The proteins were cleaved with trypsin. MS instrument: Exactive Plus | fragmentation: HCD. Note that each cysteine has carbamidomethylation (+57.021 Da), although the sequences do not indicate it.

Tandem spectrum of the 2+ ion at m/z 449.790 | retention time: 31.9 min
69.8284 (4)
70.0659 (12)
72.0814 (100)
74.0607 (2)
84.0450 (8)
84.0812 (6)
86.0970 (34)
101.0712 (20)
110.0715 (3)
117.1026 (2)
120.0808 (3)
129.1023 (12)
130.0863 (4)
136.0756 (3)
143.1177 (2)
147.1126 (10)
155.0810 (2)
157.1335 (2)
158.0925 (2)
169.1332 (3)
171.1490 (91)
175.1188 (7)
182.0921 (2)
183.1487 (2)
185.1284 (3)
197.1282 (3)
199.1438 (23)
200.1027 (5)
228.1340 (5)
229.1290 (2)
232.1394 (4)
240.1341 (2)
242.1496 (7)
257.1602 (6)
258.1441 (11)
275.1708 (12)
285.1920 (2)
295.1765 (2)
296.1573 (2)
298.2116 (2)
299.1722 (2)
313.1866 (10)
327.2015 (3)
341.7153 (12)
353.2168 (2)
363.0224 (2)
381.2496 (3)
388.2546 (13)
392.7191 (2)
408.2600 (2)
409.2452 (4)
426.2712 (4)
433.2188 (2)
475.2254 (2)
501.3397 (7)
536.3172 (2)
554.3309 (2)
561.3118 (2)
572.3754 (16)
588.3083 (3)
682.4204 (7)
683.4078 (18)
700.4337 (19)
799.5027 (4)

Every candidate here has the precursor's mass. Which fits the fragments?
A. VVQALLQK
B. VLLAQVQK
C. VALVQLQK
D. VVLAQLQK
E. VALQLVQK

Choose A, VVQALLQK. Matched b and y ions by option: 9 for A, 3 for B, 4 for C, 6 for D and 3 for E.

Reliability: firm
Identified fragments: {"72.0814": "immonium V", "84.0450": "immonium Q-NH3", "84.0812": "immonium K-NH3", "86.0970": "immonium L/I", "101.0712": "immonium Q", "129.1023": "y1-H2O", "130.0863": "y1-NH3", "147.1126": "y1", "157.1335": "internal AL-CO", "171.1490": "a2", "185.1284": "internal AL", "199.1438": "b2", "200.1027": "internal QA", "228.1340": "internal VQ", "242.1496": "internal LQ", "257.1602": "y2-H2O", "258.1441": "y2-NH3", "275.1708": "y2", "298.2116": "internal ALL", "299.1722": "internal VQA", "313.1866": "internal QAL", "327.2015": "b3", "388.2546": "y3", "426.2712": "internal QALL", "501.3397": "y4", "572.3754": "y5", "683.4078": "y6-NH3", "700.4337": "y6", "799.5027": "y7"}